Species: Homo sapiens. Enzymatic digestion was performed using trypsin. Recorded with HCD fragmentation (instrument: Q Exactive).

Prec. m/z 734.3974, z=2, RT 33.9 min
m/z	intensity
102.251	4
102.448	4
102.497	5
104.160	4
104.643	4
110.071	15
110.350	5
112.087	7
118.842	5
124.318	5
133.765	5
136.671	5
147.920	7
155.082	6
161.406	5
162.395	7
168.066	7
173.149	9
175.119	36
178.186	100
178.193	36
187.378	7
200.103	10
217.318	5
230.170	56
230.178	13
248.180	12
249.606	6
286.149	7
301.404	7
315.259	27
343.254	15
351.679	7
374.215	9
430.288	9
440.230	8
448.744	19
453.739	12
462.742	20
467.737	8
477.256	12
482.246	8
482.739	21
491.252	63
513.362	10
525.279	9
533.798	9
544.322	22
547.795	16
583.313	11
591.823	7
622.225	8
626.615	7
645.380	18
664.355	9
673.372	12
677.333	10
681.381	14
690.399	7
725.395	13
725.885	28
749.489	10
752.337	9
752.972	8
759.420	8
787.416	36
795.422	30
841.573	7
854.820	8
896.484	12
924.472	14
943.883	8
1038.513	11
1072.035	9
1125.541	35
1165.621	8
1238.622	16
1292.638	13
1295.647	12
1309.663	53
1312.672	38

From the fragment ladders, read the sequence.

The precursor ion at m/z 734.3974 carries charge 2+, so its neutral mass is 1466.780 Da.

y ions, from the C-terminus, starting at water plus a proton (19.018):
y1 175.119: +156.101 = R
y3 374.215: +199.096 = tentatively A + Q, order unknown
y? 681.381: +307.166 = a gap of unknown composition
y? 795.422: +114.041 = N
y? 1038.513: +243.091 = tentatively D + Q, or E + N, or G + W, order unknown
y? 1125.541: +87.028 = S
Mass difference, last y ion to MH+: 342.25 = L/I with the terminal +229.16

Reading from the N-terminal end, the b series starts at a proton (1.007):
b1 343.254: +342.247 = L/I with the terminal +229.16
b2 430.288: +87.034 = S
b4 673.372: +243.084 = tentatively D + Q, or E + N, or G + W, order unknown
b5 787.416: +114.044 = N
b6 924.472: +137.056 = H
b? 1165.621: +241.149 = tentatively L/I + Q, order unknown
From: last b ion; to: whole peptide (MH+ - H2O); difference: 284.16 = tentatively Q + R, order unknown

Across the two ladders, b 924.472 to the complement of y 374.215: 170.11 = tentatively A + V, or G + L/I, order unknown
Across the two ladders, b 1165.621 to the complement of y 374.215: 71.04 = A
Across the two ladders, b 1165.621 to the complement of y 175.119: 128.05 = Q

What the steps support is (tmt)-LS[243.084 Da]NH[170.11 Da]AQR; they leave the rest open. I and L are not distinguished.

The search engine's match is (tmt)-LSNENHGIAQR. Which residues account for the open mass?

The gap of 243.084 is NE, calculated 243.086.
The gap of 170.11 is GI, calculated 170.106.
Its calculated mass is 1466.779 Da, and the precursor gives 1466.780.

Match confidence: 99%
Marked peaks: 110.071 imm(H), 112.087 imm(R-NH3), 175.119 y1, 200.103 AQ internal, 230.170 whole tag, 286.149 y2-NH3, 315.259 a1, 343.254 b1, 374.215 y3, 430.288 b2, 453.739 b6-H2O++, 462.742 b6++, 482.246 b7-H2O++, 482.739 b7-NH3++, 491.252 b7++, 547.795 b8++, 583.313 b9++, 645.380 a4, 664.355 y6-NH3, 673.372 b4, 681.381 y6, 725.395 parent-H2O++, 725.885 parent-NH3++, 759.420 a5, 787.416 b5, 795.422 y7, 896.484 a6, 924.472 b6, 1038.513 y9, 1125.541 y10, 1165.621 b9